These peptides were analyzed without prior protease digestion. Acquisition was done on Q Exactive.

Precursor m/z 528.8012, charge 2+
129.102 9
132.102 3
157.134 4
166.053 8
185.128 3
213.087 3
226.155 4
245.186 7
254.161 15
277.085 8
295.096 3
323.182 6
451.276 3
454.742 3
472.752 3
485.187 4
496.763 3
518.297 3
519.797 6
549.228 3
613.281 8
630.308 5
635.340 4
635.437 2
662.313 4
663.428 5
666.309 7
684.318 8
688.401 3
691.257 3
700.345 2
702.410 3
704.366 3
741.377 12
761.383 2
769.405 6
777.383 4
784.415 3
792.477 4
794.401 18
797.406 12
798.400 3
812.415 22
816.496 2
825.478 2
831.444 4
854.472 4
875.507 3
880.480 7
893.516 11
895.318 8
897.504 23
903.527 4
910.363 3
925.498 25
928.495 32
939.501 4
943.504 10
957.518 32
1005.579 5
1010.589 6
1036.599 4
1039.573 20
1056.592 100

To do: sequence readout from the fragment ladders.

Precursor record: m/z 528.8012 | charge 2+ | neutral mass 1055.588 Da.

Reading the y ions from the C-terminus, with water plus a proton (19.018) as the start:
y1 132.102: +113.084 = L/I
y2 245.186: +113.084 = L/I
y 702.410: +457.224 = a gap, not read here
y 831.444: +129.034 = E
y 928.495: +97.051 = P
End of the y ladder to MH+: 128.10 = K

Stepping through the b ions from the N-terminus, beginning from a proton (1.007):
b2 226.155: +225.148 = a gap (could be K + P, in either order)
b 613.281: +387.126 = a gap, not read here
b 741.377: +128.096 = K
b 812.415: +71.038 = A
b 925.498: +113.083 = L/I
The last b ion falls 113.09 short of MH+ minus water, which corresponds to L/I

Across the two ladders, b 613.281 to the complement of y 702.410: 258.09 = possibly E + E

These steps get as far as KPE(258.09 Da)KALL, leaving the gaps open. I and L are not distinguished.

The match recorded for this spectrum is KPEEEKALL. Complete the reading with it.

The gap of 258.09 is EE, calculated 258.085.
Total: 1055.586 Da calculated, 1055.588 Da from the precursor.

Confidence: 99%
Peaks accounted for: 132.102 y1 | 226.155 b2 | 245.186 y2 | 454.742 b8-17^2+ | 485.187 PEEE internal | 519.797 prec-18^2+ | 613.281 b5 | 684.318 PEEEKA internal | 702.410 y6 | 741.377 b6 | 784.415 a7 | 794.401 b7-18 | 812.415 b7 | 831.444 y7 | 897.504 a8 | 925.498 b8 | 928.495 y8 | 1056.592 prec